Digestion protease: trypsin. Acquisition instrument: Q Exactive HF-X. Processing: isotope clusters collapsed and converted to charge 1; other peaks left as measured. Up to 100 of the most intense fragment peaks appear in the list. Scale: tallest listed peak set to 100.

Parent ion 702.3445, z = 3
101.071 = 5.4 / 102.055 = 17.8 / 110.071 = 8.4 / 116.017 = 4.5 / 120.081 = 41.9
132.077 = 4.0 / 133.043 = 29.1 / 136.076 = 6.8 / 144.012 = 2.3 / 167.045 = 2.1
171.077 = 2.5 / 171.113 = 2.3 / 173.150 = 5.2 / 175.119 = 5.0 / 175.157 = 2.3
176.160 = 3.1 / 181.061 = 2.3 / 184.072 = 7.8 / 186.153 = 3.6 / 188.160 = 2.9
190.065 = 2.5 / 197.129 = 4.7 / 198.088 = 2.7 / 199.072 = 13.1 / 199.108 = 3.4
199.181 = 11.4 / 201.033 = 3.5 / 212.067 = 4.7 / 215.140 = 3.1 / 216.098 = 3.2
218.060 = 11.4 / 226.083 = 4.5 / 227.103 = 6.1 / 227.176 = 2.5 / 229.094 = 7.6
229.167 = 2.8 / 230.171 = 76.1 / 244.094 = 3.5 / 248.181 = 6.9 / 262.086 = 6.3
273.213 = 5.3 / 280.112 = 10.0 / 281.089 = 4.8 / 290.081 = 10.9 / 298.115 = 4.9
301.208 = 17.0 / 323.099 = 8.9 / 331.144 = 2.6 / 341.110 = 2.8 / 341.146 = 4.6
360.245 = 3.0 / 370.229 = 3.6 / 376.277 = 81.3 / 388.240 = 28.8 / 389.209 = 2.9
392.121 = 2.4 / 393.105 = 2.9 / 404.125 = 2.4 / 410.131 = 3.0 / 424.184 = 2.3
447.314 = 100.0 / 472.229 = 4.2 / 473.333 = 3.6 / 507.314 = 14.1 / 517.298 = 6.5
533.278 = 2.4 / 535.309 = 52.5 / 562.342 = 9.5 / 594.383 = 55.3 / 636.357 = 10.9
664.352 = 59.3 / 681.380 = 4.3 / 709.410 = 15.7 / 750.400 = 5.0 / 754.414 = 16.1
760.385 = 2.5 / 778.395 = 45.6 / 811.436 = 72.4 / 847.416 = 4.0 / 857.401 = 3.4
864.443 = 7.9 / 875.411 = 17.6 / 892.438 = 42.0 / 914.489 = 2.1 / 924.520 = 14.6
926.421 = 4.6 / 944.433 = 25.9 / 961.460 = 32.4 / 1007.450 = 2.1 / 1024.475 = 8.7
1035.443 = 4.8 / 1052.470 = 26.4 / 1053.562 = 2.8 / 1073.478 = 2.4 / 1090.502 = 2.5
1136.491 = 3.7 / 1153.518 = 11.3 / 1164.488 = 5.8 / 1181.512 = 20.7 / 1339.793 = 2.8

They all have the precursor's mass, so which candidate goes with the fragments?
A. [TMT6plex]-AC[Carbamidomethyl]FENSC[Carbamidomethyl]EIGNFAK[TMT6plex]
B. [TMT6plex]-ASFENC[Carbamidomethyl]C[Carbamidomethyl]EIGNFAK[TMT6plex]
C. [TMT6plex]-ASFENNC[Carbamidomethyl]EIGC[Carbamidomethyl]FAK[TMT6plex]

C ([TMT6plex]-ASFENNC[Carbamidomethyl]EIGC[Carbamidomethyl]FAK[TMT6plex]). Matched fragment ions of the b and y series: 4 for A, 8 for B and 15 for C.

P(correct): 0.99
Fragment matches:
Imm-E: 102.055
Imm-F: 120.081
Imm-C(cam): 133.043
int. IG: 171.113
int. GC[Carbamidomethyl]-CO: 190.065
int. EN-CO: 216.098
int. GC[Carbamidomethyl]: 218.060
int. EN-H2O: 226.083
int. NN: 229.094
tag ion: 230.171
int. EN: 244.094
int. C[Carbamidomethyl]E-CO: 262.086
a1: 273.213
int. C[Carbamidomethyl]E: 290.081
b1: 301.208
int. IGC[Carbamidomethyl]: 331.144
a2: 360.245
b2-H2O: 370.229
y1: 376.277
b2: 388.240
int. NC[Carbamidomethyl]E: 404.125
y2: 447.314
a3: 507.314
b3-H2O: 517.298
b3: 535.309
y3: 594.383
a4: 636.357
b4: 664.352
a5: 750.400
y4: 754.414
b5-H2O: 760.385
b5: 778.395
y5: 811.436
a6: 864.443
b6-NH3: 875.411
b6: 892.438
y6: 924.520
a7: 1024.475
b7-NH3: 1035.443
b7: 1052.470
y7: 1053.562
a8: 1153.518
b8-NH3: 1164.488
b8: 1181.512